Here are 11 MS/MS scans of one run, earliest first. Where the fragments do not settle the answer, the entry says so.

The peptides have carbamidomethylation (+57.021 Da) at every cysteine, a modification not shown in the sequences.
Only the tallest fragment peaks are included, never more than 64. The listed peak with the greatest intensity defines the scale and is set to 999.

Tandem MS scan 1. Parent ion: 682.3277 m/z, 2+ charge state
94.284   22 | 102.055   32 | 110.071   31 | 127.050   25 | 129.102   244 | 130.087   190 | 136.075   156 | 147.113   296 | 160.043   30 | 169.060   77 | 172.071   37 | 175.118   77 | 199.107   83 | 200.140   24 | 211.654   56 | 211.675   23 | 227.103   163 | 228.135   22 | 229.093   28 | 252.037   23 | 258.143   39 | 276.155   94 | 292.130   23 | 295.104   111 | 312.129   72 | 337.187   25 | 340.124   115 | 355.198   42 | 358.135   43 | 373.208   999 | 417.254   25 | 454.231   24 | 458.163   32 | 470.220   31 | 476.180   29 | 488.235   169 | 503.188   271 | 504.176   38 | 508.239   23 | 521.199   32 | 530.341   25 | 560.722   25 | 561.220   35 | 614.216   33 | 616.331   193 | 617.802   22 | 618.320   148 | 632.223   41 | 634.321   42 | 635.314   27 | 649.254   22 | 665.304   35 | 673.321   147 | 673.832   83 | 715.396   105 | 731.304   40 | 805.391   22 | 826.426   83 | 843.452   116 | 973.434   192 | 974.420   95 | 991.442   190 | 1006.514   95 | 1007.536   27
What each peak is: no ion series assigned
Assignment: unknown
Observed mass: 1362.641 Da

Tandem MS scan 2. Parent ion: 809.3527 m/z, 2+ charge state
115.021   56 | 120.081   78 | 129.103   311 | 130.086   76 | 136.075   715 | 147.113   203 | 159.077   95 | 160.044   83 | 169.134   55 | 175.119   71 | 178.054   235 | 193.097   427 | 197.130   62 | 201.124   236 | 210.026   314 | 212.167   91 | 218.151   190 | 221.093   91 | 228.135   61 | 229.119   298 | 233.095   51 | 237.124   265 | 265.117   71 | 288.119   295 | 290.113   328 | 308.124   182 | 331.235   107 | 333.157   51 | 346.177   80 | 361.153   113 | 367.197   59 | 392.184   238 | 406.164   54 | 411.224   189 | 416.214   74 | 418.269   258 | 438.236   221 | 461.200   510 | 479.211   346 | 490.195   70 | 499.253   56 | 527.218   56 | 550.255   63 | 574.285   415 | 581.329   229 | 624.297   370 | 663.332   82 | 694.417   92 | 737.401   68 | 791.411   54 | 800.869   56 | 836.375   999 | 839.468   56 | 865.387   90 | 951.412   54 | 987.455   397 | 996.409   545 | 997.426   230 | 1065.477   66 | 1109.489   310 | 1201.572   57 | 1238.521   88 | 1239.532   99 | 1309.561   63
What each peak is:
147.113: y1 +K
367.197: y3 +GY
438.236: y4 +A
624.297: y6 +GE
836.375: y8 +PD
996.409: y9 +C
1109.489: y10 +L
1238.521: y11 +E
1309.561: y12 +A
221.093: b2 +GY
308.124: b3 +S
129.103: y1-H2O
130.086: y1-NH3
550.255: y5-NH3
290.113: b3-H2O
361.153: b4-H2O
490.195: b5-H2O
193.097: a2
159.077: internal-SA
288.119: internal-SAE
136.075: imm(Y)
1239.532: y11 13C
Assignment: GYSAELCPDGEAGYK with an M+1 precursor
Match confidence: 99%
Formula: C69H101N17O26S | Matched intensity: 48% | Observed mass: 1616.691 Da (M+1 peak)

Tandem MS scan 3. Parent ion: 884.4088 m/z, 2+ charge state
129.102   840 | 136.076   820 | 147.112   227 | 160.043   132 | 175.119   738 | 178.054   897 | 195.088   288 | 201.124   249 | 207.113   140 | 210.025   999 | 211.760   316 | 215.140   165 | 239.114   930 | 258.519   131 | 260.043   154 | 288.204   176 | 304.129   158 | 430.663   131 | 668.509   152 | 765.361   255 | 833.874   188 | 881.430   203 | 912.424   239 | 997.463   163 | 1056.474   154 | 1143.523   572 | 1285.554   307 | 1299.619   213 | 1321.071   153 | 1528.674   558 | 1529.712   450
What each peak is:
175.119: y1 +R
288.204: y2 +I
881.430: y7
1143.523: y9 +FD
1299.619: y11 +GV
1528.674: y13 +ND
239.114: b2 +TH
136.076: imm(Y)
Assignment: THNDGVFDAYTEEIR with an M+1 precursor
Match confidence: 90%
Formula: C76H111N21O28 | Matched intensity: 38% | Observed mass: 1766.803 Da (M+1 peak)

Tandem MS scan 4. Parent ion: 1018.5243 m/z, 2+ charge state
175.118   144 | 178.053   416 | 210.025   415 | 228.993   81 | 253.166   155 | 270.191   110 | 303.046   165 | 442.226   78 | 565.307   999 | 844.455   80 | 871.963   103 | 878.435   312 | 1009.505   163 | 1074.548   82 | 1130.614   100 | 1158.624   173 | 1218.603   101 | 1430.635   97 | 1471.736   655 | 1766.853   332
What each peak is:
175.118: y1 +R
565.307: y5
878.435: y8 +PTD
1766.853: y16
270.191: b2 +VR[+14.0157]
1471.736: b13
253.166: b2-NH3
Assignment: VR[+14.0157]PEFVVSTEPTDGGIYR
Match confidence: 40%
Observed mass: 2035.034 Da

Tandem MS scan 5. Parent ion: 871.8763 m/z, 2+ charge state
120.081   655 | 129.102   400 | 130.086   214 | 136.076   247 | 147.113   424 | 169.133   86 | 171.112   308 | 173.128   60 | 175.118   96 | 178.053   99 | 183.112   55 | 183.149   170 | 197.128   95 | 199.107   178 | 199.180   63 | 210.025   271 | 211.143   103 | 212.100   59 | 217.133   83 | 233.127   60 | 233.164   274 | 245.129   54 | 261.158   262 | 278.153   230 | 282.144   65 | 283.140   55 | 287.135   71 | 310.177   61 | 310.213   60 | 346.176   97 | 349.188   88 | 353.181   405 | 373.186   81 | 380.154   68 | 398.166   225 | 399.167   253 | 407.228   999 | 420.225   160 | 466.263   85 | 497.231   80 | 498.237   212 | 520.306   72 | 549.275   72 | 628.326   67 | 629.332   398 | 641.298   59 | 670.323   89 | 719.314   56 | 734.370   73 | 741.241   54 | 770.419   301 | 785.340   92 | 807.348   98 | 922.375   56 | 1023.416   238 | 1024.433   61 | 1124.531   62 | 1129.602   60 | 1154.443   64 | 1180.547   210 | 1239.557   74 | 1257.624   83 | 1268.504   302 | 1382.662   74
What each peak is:
147.113: y1 +K
278.153: y2 +M
349.188: y3 +A
420.225: y4 +A
549.275: y5 +E
807.348: y7 +EE
922.375: y8 +D
1023.416: y9 +T
1154.443: y10 +M
1268.504: y11 +N
199.107: b2 +TP
346.176: b3 +F
719.314: b6 +QNM
129.102: y1-H2O
130.086: y1-NH3
171.112: a2
373.186: internal-PFQ
120.081: imm(F)
Assignment: TPFQNMTDEEEAAMK with an M+1 precursor
Match confidence: 99%
Formula: C72H112N18O28S2 | Matched intensity: 36% | Observed mass: 1741.738 Da (M+1 peak)

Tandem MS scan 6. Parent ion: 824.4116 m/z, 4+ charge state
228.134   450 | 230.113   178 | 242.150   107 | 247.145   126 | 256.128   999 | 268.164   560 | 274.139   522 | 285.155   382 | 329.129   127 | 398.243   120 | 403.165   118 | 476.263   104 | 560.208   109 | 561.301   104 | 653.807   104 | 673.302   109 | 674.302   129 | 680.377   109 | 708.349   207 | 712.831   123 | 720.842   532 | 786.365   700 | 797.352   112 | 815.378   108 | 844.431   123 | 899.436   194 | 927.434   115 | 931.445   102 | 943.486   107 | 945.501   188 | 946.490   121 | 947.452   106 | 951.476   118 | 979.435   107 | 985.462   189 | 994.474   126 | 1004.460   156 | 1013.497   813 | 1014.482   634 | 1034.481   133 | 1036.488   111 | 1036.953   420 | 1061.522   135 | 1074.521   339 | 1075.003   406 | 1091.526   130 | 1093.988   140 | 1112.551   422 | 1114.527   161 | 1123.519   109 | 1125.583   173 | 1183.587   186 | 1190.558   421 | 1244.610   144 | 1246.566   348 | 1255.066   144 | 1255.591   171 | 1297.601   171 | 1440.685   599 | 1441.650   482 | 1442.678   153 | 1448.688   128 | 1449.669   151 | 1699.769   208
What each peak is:
786.365: y6
899.436: y7 +I
1013.497: y8 +N
1112.551: y9 +V
1183.587: y10 +A
1440.685: y12 +PC
720.842: y12++
1699.769: y15 +AGM
1074.521: y19++
1190.558: y21++ +TM
1255.066: y22++ +E
274.139: b3 +TTA
1246.566: y22-NH3++
256.128: b3-H2O
228.134: internal-LN
242.150: internal-AIG
285.155: internal-GLN
329.129: internal-PCA
Assignment: TTAIGLNIETMPTHIAGMPCAVNINCHVTR with an M+2 precursor
Match confidence: 85%
Formula: C138H230N42O43S4 | Matched intensity: 49% | Observed mass: 3293.617 Da (M+2 peak)

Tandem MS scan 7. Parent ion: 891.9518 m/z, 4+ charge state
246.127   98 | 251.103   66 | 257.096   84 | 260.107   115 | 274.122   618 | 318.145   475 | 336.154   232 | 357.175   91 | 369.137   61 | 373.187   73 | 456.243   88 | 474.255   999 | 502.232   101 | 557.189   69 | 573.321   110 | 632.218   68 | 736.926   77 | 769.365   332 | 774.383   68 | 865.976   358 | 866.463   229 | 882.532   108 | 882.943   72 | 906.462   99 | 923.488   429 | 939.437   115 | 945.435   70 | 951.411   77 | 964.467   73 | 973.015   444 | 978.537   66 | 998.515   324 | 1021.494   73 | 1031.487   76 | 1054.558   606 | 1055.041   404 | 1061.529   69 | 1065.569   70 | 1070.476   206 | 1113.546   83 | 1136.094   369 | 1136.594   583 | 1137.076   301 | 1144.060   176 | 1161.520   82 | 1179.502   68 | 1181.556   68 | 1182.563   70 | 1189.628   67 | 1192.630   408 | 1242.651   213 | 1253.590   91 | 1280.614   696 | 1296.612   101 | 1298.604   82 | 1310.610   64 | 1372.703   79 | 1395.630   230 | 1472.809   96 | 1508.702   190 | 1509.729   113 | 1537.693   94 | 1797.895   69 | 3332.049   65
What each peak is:
474.255: y4
573.321: y5 +V
882.532: y8 +PVI
736.926: y13++
865.976: y16++ +GSN
923.488: y17++ +D
973.015: y18++ +V
1054.558: y19++ +Y
1136.094: y20++ +Y
1192.630: y21++ +L
336.154: b3 +SFT
951.411: b9
1179.502: b11 +EV
456.243: y4-H2O
318.145: b3-H2O
1161.520: b11-H2O
1136.594: y20++ 13C
Assignment: SFTISGDENEVLYYVDGSNPVHEKPVIVPTEK with an M+2 precursor
Match confidence: 90%
Formula: C160H244N38O54 | Matched intensity: 45% | Observed mass: 3563.778 Da (M+2 peak)

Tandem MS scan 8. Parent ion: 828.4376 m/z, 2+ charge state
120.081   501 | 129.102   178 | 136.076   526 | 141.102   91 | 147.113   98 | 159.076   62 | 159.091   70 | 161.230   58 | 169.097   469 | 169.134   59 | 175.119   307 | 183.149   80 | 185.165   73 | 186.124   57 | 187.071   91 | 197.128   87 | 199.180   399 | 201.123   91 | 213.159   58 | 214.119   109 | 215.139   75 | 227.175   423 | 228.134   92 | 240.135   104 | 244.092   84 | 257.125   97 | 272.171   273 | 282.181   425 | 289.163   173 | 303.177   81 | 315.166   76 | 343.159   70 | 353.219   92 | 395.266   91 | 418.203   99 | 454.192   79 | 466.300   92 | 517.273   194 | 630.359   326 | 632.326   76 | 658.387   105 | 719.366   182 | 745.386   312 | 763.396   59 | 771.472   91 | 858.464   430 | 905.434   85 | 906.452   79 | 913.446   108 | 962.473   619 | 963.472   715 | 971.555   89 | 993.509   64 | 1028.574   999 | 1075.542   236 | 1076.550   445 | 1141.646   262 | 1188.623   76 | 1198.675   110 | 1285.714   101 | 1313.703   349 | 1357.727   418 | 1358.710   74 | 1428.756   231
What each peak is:
175.119: y1 +R
289.163: y2 +N
418.203: y3 +E
517.273: y4 +V
630.359: y5 +I
745.386: y6 +D
858.464: y7 +L
971.555: y8 +L
1028.574: y9 +G
1141.646: y10 +I
1198.675: y11 +G
1313.703: y12 +N[+0.9840]
214.119: b3 +VGG
343.159: b4 +E
129.102: a2
186.124: a3
315.166: a4
228.134: internal-GIG
244.092: internal-GGE
Assignment: VGGEN[+0.9840]GIGLLDIVENR
Match confidence: 90%
Formula: C70H118N20O26 | Matched intensity: 34% | Observed mass: 1654.861 Da

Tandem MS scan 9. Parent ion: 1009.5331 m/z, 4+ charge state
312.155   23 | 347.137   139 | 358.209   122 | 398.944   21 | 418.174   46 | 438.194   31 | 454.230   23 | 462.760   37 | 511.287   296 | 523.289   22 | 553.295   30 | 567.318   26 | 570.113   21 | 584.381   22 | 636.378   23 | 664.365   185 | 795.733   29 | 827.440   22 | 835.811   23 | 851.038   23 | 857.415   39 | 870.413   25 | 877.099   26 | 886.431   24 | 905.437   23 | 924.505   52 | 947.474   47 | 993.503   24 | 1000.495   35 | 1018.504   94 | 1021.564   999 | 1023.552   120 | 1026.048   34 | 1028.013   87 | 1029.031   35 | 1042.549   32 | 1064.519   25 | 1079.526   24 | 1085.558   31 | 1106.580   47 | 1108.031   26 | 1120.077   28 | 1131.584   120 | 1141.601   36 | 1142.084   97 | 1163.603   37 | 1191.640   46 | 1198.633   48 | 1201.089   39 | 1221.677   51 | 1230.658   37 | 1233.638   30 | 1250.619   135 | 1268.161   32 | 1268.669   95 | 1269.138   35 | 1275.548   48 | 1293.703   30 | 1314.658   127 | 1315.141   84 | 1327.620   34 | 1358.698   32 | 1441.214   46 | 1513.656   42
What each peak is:
358.209: y3 +PNK
584.381: y5 +IL
924.505: y9
462.760: y9++
1021.564: y10 +P
511.287: y10++
1221.677: y12 +SL
347.137: b3 +SCV
418.174: b4 +A
1201.089: b23++
1250.619: b24++ +V
1314.658: b25++ +Q
1441.214: b28-H2O++
438.194: internal-PPAGD
454.230: internal-PAGDI
Assignment: SCVACGNDIALIKLSRSAQLGDAVQLASLPPAGDILPNK with an M+2 precursor
Match confidence: 60%
Other candidates: SCVACGN[+0.9840]DIALIKLSRSAQLGDAVQLASLPPAGDILPNK with an M+1 precursor (15%); SCVACGNDIALIKLSRSAQLGDAVQ[+0.9840]LASLPPAGDILPNK with an M+1 precursor (10%)
The extra dalton could be deamidation or an isotope peak.
Observed mass: 4034.103 Da (M+2 peak)

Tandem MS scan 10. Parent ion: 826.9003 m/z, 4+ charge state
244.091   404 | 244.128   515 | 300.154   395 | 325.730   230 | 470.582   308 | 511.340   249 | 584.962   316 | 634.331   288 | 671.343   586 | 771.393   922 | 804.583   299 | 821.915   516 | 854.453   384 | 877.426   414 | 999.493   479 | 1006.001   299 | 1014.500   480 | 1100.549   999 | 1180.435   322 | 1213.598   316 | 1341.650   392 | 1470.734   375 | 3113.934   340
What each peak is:
634.331: y5
771.393: y6 +H
999.493: y8 +EV
1100.549: y9 +T
671.343: y12++ +GAL
1470.734: y13 +E
821.915: y15++ +TA
877.426: y16-NH3++
1213.598: y23-H2O++
244.091: internal-DQ
244.128: internal-GVS
Assignment: GLDQASTNAEDGVSSVQTAEGALTEVHSMLQR with an M+3 precursor
Match confidence: 55%
Observed mass: 3303.572 Da (M+3 peak)

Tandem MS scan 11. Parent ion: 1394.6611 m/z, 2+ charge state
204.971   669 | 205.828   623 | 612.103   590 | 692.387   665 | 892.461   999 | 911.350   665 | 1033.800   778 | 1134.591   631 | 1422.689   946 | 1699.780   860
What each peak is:
692.387: y6
892.461: y8 +AE
1134.591: y10 +EI
Assignment: DWADPTTSTLNYTADEIAEGIDFIK with an M+2 precursor
Match confidence: 25%
Other candidates: DWADPTTSTLN[+0.9840]YTADEIAEGIDFIK with an M+1 precursor (10%)
The extra dalton could be deamidation or an isotope peak.
Observed mass: 2787.308 Da (M+2 peak)

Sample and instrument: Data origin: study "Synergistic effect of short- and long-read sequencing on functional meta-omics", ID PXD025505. The study compares short-read, long-read and hybrid metagenomic assemblies for gene and protein prediction. For one human fecal sample from a healthy volunteer, metatranscriptomic and metaproteomic data were used to check the metagenome-based protein predictions. The single metaproteomic run is searched against the predicted protein databases. The sample: organism: human gut metagenome; material: feces; clinical group: healthy; extract: protein fraction from sequential DNA/RNA/protein extraction, in-gel tryptic digest. Digestion enzyme: trypsin. Measurements were performed with Q Exactive HF as the instrument.